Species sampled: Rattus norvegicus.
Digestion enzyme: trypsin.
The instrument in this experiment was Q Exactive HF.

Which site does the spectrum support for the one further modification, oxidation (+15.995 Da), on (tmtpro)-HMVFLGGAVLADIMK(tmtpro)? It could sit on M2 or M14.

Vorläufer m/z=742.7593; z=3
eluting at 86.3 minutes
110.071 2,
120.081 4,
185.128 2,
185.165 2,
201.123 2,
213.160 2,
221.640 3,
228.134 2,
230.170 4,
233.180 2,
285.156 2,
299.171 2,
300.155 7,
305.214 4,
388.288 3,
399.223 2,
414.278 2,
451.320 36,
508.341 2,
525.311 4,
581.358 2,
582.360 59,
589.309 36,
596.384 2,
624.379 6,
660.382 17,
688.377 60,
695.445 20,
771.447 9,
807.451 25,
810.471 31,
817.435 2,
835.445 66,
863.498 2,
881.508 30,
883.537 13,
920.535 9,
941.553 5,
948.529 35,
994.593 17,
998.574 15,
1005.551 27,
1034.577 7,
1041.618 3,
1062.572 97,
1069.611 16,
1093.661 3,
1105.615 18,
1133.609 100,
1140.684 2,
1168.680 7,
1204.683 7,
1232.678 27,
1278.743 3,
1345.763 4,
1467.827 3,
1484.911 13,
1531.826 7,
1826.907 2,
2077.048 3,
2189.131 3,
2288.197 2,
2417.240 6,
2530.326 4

b(4) at 835.445, b(7) at 1062.572 and b(8) at 1133.609 will fit M2 but will not fit M14. Position of the modification: M2. Written out: (tmtpro)-HM(ox)VFLGGAVLADIMK(tmtpro).

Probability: 99%
Explained peaks:
immonium H 110.071
immonium F 120.081
int LA 185.128
int VL-CO 185.165
int VL 213.160
b(1) 2+ 221.640
int LGG 228.134
int GGAV 285.156
int LGGA 299.171
int LAD 300.155
tag ion 305.214
int VLAD 399.223
a(1) 414.278
y(1) 451.320
b(2)-CH4SO 525.311
y(2) 582.360
b(2) 589.309
b(3)-CH4SO 624.379
a(3) 660.382
b(3) 688.377
y(3) 695.445
b(4)-CH4SO 771.447
a(4) 807.451
y(4) 810.471
b(4)-H2O 817.435
b(4) 835.445
y(5)-H2O 863.498
y(5) 881.508
a(5) 920.535
b(6)-CH4SO 941.553
b(5) 948.529
y(6) 994.593
b(7)-CH4SO 998.574
b(6) 1005.551
a(7) 1034.577
b(7) 1062.572
b(8)-CH4SO 1069.611
y(7) 1093.661
a(8) 1105.615
b(8) 1133.609
b(9)-CH4SO 1168.680
y(9)-NH3 1204.683
b(9) 1232.678
y(10) 1278.743
b(10) 1345.763
b(12)-CH4SO 1467.827
b(12) 1531.826